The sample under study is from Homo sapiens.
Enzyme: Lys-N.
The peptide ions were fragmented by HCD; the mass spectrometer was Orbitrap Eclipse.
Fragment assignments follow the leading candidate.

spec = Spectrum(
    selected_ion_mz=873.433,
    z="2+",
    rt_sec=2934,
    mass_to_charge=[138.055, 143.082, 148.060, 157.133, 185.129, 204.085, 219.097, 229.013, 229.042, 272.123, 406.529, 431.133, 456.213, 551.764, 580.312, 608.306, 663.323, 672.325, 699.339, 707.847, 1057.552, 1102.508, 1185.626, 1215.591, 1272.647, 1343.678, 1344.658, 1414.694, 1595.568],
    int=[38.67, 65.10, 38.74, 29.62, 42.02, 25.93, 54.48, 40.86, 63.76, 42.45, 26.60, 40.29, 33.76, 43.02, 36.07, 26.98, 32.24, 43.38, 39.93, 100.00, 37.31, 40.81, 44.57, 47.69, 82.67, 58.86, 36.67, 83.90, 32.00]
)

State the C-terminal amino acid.
E = glutamate.

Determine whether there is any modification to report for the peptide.
Negative.

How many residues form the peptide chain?
It has 16 residues.

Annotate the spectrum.
y1 = 148.060, y2 = 219.097, y9 = 1057.552, y10 = 1185.626, y11 = 1272.647, b2 = 143.082, b3 = 272.123, b10 = 1102.508, b10^2+ = 551.764, b11 = 1215.591, b11^2+ = 608.306, b12 = 1343.678, b12^2+ = 672.325, b13 = 1414.694, b13^2+ = 707.847, b5-18 = 456.213, b12-18^2+ = 663.323, b13-17^2+ = 699.339, internal AI-28 = 157.133, internal AI = 185.129

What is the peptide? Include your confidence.
1) AAETTSQQERLQAIAE	almost certain

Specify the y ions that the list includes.
y1, y2, y9, y10 and y11.

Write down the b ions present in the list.
b2, b3, b10, b11, b12 and b13.

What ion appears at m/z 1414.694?
The peak at m/z 1414.694 is b13: the first 13 residues (AAETTSQQERLQA), charge 1+.